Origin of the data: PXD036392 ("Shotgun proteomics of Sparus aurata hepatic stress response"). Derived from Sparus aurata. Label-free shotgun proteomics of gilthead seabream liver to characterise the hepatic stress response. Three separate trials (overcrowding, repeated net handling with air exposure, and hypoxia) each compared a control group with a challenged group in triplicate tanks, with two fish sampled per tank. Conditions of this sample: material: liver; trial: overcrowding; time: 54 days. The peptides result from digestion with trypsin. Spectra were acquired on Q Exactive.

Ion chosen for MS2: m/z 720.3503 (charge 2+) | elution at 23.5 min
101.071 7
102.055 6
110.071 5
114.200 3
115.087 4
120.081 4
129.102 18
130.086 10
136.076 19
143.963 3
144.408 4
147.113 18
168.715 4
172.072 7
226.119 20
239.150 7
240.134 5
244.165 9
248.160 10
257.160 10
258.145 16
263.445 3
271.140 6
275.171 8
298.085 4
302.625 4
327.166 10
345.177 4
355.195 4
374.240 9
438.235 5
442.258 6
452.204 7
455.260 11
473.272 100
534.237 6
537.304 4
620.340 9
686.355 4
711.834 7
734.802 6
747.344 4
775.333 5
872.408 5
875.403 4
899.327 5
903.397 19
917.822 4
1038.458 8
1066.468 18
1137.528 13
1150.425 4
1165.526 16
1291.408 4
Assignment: SLREC[+57.0215]EQYVQK, probability 99%
Modified residues: carbamidomethylation on C5
Protein: cAMP-dependent protein kinase type I-alpha regulatory subunit (PRKAR1A, A0A671TZ19)
Location: 50-60
Protein's organism: Sparus aurata
Measured neutral mass: 1438.686 Da
Identified fragments:
  101.071 imm(Q)
  102.055 imm(E)
  129.102 y1-H2O
  130.086 y1-NH3
  136.076 imm(Y)
  147.113 y1
  257.160 y2-H2O
  258.145 y2-NH3
  275.171 y2
  374.240 y3
  452.204 b7²⁺
  537.304 y4
  711.834 prec-NH3²⁺
  747.344 a6
  775.333 b6
  875.403 a7
  903.397 b7
  1066.468 b8
  1137.528 a9
  1165.526 b9